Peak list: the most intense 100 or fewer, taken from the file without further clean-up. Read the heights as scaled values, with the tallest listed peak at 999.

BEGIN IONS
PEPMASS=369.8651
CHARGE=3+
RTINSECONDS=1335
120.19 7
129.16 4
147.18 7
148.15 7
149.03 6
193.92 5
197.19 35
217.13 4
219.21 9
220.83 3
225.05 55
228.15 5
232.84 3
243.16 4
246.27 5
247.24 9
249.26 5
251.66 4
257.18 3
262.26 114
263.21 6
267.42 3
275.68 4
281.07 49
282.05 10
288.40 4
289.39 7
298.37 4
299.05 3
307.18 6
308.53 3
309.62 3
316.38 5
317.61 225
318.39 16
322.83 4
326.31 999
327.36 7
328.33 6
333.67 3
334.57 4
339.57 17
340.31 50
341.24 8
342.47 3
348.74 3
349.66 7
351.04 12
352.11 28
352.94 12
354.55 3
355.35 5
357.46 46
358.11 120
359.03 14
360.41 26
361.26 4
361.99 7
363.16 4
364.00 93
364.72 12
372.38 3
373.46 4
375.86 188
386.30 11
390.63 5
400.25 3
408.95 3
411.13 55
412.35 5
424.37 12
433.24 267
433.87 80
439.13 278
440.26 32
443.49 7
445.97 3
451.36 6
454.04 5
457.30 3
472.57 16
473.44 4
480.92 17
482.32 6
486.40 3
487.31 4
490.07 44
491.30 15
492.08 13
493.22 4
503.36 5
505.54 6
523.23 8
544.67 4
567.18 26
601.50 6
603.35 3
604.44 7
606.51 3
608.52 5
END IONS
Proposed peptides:
  EIDVQHPAAK (near certain)
Modified residues: none
Calculated mass: 1106.5720 Da
Mass error: +1.3 ppm
Bond coverage: 5 of 9
Observed mass: 1106.573 Da
What each peak is: 262.26 is y5++; 326.31 is y6++; 375.86 is y7++; 433.24 is y8++; 490.07 is y9++; 358.11 is b3; 225.05 is b2-H2O; 439.13 is b4-H2O; 567.18 is b5-H2O; 364.00 is p-H2O+++; 359.03 is b3 M+1; 440.26 is b4-H2O M+1

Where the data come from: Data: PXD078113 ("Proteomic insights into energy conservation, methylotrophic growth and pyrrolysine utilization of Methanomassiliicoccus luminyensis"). The biological source of the sample is Methanomassiliicoccus luminyensis B10. Recorded for this sample: strain: B10 (DSM 25720); material: cell pellet; medium: Mpt1 medium with 16.7 mM trimethylamine; setting: anoxic batch culture, H2/CO2 80:20, 37 °C, dark; time: early exponential growth phase; extract: whole-cell protein, SDS-PAGE in-gel digest. Cleaved with trypsin. Setup: LTQ Orbitrap, CID. Fragment masses are of low resolution, good to about 0.5 m/z.